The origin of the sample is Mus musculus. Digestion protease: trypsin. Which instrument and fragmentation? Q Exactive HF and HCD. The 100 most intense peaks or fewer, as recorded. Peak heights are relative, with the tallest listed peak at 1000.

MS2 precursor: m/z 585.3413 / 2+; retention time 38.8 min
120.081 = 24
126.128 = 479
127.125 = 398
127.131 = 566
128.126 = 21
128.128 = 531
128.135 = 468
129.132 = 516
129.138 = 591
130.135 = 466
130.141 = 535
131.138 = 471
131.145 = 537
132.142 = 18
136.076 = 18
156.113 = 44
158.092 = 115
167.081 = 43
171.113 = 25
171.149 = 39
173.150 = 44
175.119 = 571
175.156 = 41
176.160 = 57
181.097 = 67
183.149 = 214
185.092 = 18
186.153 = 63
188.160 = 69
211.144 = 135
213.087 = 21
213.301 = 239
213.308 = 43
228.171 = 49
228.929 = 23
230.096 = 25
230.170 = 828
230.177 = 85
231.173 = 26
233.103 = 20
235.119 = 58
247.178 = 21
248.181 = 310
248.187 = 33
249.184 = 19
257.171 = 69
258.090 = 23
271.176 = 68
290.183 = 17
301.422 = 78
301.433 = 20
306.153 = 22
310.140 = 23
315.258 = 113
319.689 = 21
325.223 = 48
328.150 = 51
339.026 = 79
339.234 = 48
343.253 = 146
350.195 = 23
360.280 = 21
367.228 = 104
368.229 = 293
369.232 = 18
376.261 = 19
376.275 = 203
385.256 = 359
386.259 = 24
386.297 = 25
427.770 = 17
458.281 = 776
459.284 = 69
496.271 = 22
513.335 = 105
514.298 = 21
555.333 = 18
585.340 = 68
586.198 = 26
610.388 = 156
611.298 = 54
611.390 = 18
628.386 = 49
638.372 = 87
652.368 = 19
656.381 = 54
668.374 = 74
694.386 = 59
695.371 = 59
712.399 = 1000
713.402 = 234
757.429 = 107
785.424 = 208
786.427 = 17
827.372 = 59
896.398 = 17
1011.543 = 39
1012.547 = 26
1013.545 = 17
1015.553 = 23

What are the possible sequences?
[+229.1629]-LDPTEPIR (0.99)

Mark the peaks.
reporter ion = 126.128, reporter ion = 127.125, reporter ion = 127.131, reporter ion = 128.126, reporter ion = 128.128, reporter ion = 128.135, reporter ion = 129.132, reporter ion = 129.138, reporter ion = 130.135, reporter ion = 130.141, reporter ion = 131.138, reporter ion = 131.145, reporter ion M+1 = 132.142, y1-NH3+ = 158.092, y1+ = 175.119, internal PI-CO = 183.149, internal DP-CO = 185.092, internal PI = 211.144, internal DP = 213.087, cleaved tag = 230.170, cleaved tag M+1 = 231.173, y2-NH3+ = 271.176, internal PTE-H2O = 310.140, a1+ = 315.258, internal PTE = 328.150, b1+ = 343.253, y3-NH3+ = 368.229, y3-NH3+ M+1 = 369.232, y3+ = 385.256, y3+ M+1 = 386.259, b2+ = 458.281, b2+ M+1 = 459.284, y4+ = 514.298, b3+ = 555.333, precursor++ = 585.340, a4+ = 628.386, b4-H2O+ = 638.372, b4+ = 656.381, y6-H2O+ = 694.386, y6-NH3+ = 695.371, y6+ = 712.399, y6+ M+1 = 713.402, a5+ = 757.429, b5+ = 785.424, b5+ M+1 = 786.427

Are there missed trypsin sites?
No, none.

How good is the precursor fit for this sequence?
A theoretical m/z of 585.3400 puts the error at +2.2 ppm.

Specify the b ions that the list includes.
b1, b2, b3, b4 and b5.

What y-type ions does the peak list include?
y1, y3, y4 and y6.